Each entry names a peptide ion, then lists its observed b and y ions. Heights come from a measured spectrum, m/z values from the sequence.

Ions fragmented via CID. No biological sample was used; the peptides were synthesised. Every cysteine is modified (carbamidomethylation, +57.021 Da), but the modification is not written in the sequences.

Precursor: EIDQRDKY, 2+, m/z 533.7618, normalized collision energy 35
182.081|46 [y1];243.134|15 [b2];310.176|71 [y2];321.664|25 [b5++]
355.185|95 [y5++];358.161|14 [b3];379.177|10 [b6++];412.698|53 [y6++]
425.203|63 [y3];443.225|100 [b7++];469.241|88 [y7++];486.219|3 [b4]
581.304|29 [y4];642.321|14 [b5];709.363|85 [y5];757.348|81 [b6]
824.390|92 [y6];885.442|49 [b7];937.474|3 [y7]

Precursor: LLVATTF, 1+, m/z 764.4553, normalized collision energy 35
227.175|3 [b2];267.134|4 [y2];326.244|8 [b3];368.182|6 [y3]
397.281|15 [b4];439.219|12 [y4];498.329|45 [b5];538.287|17 [y5]
599.376|100 [b6];651.371|3 [y6]

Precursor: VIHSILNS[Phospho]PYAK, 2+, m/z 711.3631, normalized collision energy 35
213.160|1 [b2];332.213|6 [b6++];350.219|23 [b3];380.157|2 [y6++]
381.213|2 [y3];436.699|2 [y7++];437.251|11 [b4];472.734|3 [b8++]
478.266|35 [y4];493.241|2 [y8++];521.260|1 [b9++];536.757|1 [y9++]
550.335|11 [b5];602.792|4 [b10++];605.287|100 [y10++];638.310|3 [b11++]
645.264|14 [y5];661.829|73 [y11++];663.419|24 [b6];759.307|16 [y6]
777.462|7 [b7];872.391|41 [y7];944.460|2 [b8];985.475|14 [y8]
1072.507|31 [y9];1204.576|3 [b10];1209.566|6 [y10];1275.613|6 [b11]

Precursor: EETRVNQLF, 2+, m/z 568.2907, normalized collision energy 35
166.086|8 [y1];259.092|2 [b2];279.170|41 [y2];365.180|5 [b6++]
388.724|5 [y6++];407.229|8 [y3];429.209|27 [b7++];485.751|100 [b8++]
516.241|6 [b4];521.272|18 [y4];615.310|16 [b5];620.340|5 [y5]
729.353|11 [b6];776.441|2 [y6];857.411|43 [b7];877.489|8 [y7]
970.495|18 [b8]

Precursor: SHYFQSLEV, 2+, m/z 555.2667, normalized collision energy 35
247.129|8 [y2];360.213|1 [y3];432.206|10 [b7++];447.245|6 [y4]
496.727|100 [b8++];535.230|2 [b4];575.304|1 [y5];663.289|10 [b5]
750.321|4 [b6];863.405|28 [b7];992.447|18 [b8]

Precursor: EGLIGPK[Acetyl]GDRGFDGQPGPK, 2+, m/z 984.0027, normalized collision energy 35
301.187|3 [y3];398.240|51 [y4];451.722|2 [y9++];526.298|1 [y5]
529.773|2 [y10++];583.320|70 [y6];698.347|5 [y7];737.419|2 [b7]
749.376|10 [y14++];777.887|26 [y15++];785.386|2 [b15++];833.913|4 [b16++]
834.429|11 [y16++];845.415|2 [y8];862.424|2 [b17++];890.971|11 [y17++]
902.437|4 [y9];909.468|7 [b9];910.950|3 [b18++];919.481|31 [y18++]
1058.538|26 [y10];1065.569|3 [b10];1122.590|2 [b11];1173.565|1 [y11]
1230.586|6 [y12];1269.659|6 [b12];1384.686|100 [b13];1441.707|5 [b14]
1497.745|4 [y14];1554.766|12 [y15];1569.766|54 [b15];1723.840|5 [b17]

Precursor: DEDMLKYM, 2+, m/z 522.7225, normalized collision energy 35
150.058|9 [y1];245.077|95 [b2];277.654|3 [y4++];313.122|100 [y2]
360.104|41 [b3];366.665|6 [b6++];400.688|5 [y6++];441.217|76 [y3]
448.197|92 [b7++];465.209|12 [y7++];491.144|62 [b4];554.301|64 [y4]
604.228|100 [b5];685.341|30 [y5];732.323|50 [b6];800.368|86 [y6]
895.387|74 [b7]

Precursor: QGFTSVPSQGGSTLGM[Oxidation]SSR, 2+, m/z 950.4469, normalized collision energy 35
456.216|1 [y9++];553.240|4 [y5];592.272|2 [y12++];620.304|5 [b6]
640.799|6 [y13++];666.324|1 [y6];767.372|2 [y7];784.373|1 [y16++]
854.404|2 [y8];857.907|1 [y17++];886.418|10 [y18++];911.425|3 [y9]
932.447|21 [b9];968.447|6 [y10];1096.505|2 [y11];1183.537|2 [y12]
1280.590|100 [y13];1347.654|2 [b14];1379.658|3 [y14];1466.690|4 [y15]
1567.738|1 [y16];1725.775|1 [b18]

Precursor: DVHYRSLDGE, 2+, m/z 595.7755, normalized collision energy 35
320.109|1 [y3];352.162|11 [b3];436.225|4 [b7++];488.728|100 [y8++]
493.738|39 [b8++];515.225|4 [b4];520.225|6 [y5];522.249|8 [b9++]
538.262|33 [y9++];671.326|5 [b5];676.326|10 [y6];839.389|30 [y7]
871.442|6 [b7];976.448|6 [y8];986.469|3 [b8]

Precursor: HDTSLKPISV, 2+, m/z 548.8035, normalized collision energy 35
205.118|11 [y2];253.093|81 [b2];318.202|3 [y3];328.721|1 [y6++]
354.141|12 [b3];390.206|11 [b7++];415.255|73 [y4];422.761|5 [y8++]
441.173|7 [b4];446.748|100 [b8++];490.264|44 [b9++];543.350|1 [y5]
554.257|38 [b5];656.434|8 [y6];682.352|68 [b6];743.466|20 [y7]
779.405|2 [b7];844.514|72 [y8];892.489|19 [b8];959.541|34 [y9]
979.521|2 [b9]

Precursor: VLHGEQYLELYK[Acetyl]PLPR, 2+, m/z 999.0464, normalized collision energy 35
350.219|6 [b3];385.256|1 [y3];407.240|2 [b4];470.748|2 [b8++]
482.309|32 [y4];536.283|6 [b5];652.414|40 [y5];664.341|7 [b6]
673.343|1 [b11++];758.396|1 [b12++];795.930|3 [y12++];815.477|32 [y6]
827.405|15 [b7];892.970|100 [y14++];911.991|3 [b15++];928.561|27 [y7]
940.489|18 [b8];949.512|9 [y15++];1057.604|27 [y8];1069.531|26 [b9]
1170.688|23 [y9];1182.615|27 [b10];1333.751|21 [y10];1345.679|34 [b11]
1461.810|16 [y11];1515.784|37 [b12];1590.853|6 [y12];1647.874|30 [y13]
1725.921|6 [b14];1784.933|2 [y14]

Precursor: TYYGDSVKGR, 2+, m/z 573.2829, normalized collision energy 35
175.119|1 [y1];232.140|6 [y2];265.118|19 [b2];331.185|1 [y6++]
360.235|11 [y3];428.182|5 [b3];441.227|100 [y8++];459.304|5 [y4]
522.759|8 [y9++];546.336|23 [y5];600.230|4 [b5];661.363|8 [y6]
718.384|45 [y7];786.330|1 [b7];881.448|68 [y8]

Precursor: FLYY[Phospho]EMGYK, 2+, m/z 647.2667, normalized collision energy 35
261.160|14 [b2];310.176|2 [y2];367.198|4 [y3];424.223|3 [b3]
435.659|2 [y6++];498.238|5 [y4];517.190|29 [y7++];573.732|11 [y8++]
627.281|8 [y5];667.253|3 [b4];796.295|2 [b5];870.310|21 [y6]
927.336|6 [b6];984.357|2 [b7];1033.374|100 [y7];1146.458|3 [y8]
1147.421|8 [b8]

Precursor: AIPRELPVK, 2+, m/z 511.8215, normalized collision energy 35
147.113|4 [y1];185.128|5 [b2];228.663|1 [y4++];246.181|2 [y2]
340.708|2 [b6++];343.234|19 [y3];371.235|5 [y6++];389.235|12 [b7++]
419.761|100 [y7++];438.282|4 [b4];438.769|3 [b8++];456.318|12 [y4]
476.303|5 [y8++];567.325|13 [b5];585.361|2 [y5];680.409|37 [b6]
777.462|3 [b7];838.515|53 [y7];876.530|53 [b8]